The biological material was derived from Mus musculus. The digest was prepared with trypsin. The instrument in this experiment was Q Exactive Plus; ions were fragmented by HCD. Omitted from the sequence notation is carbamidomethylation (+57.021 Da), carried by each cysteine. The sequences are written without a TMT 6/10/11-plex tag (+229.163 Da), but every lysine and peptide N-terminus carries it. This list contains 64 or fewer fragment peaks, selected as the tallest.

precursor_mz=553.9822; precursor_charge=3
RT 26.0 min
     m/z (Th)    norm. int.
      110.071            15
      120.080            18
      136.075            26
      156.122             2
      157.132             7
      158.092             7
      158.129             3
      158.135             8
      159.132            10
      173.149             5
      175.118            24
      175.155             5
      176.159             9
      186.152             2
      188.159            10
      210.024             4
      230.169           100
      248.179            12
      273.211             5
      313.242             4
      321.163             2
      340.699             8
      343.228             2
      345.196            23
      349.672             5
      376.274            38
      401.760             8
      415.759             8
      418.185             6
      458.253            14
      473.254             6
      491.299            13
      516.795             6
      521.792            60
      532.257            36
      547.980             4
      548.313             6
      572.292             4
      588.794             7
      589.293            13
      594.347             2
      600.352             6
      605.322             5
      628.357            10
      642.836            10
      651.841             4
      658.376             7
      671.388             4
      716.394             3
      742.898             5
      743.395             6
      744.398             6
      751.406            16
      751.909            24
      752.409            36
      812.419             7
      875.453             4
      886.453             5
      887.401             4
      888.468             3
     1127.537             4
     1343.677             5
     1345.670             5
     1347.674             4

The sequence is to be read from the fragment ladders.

The precursor at m/z 553.9822, charge 3+, has a neutral mass of 1658.925 Da.

In the y series, reading runs from the C-terminus and begins at water plus a proton (19.018):
y1 376.274: +357.256 = K(+229.16)
y2 491.299: +115.025 = D
y3 628.357: +137.058 = H
Delta mass, final y ion to intact peptide (MH+): 1031.58 = an unresolved gap

The b series goes from the N-terminus, and its starting value is a proton (1.007):
b1 345.196: +344.189 = D with the terminal +229.16
b2 473.254: +128.058 = Q

Between the cleavages of b 473.254 and y 628.357, by the precursor mass: 559.33 = an unresolved gap

The steps fix DQ[559.33 Da]HDK, where a mass stands for residues that they leave open.

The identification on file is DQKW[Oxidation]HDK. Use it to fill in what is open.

- K[TMT6plex]W[Oxidation]: calculated 559.332, observed 559.33
The peptide's calculated mass is 1658.935 Da.

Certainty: 0.90
Assigned peaks:
110.071	immonium H
230.169	tag ion
345.196	b1
376.274	y1
415.759	b3(2+)
473.254	b2
491.299	y2
516.795	b4(2+)
547.980	prec-H2O(3+)
548.313	prec-H2O(3+)+i
594.347	y5(2+)
628.357	y3
642.836	b6(2+)
658.376	y6(2+)
812.419	y4-H2O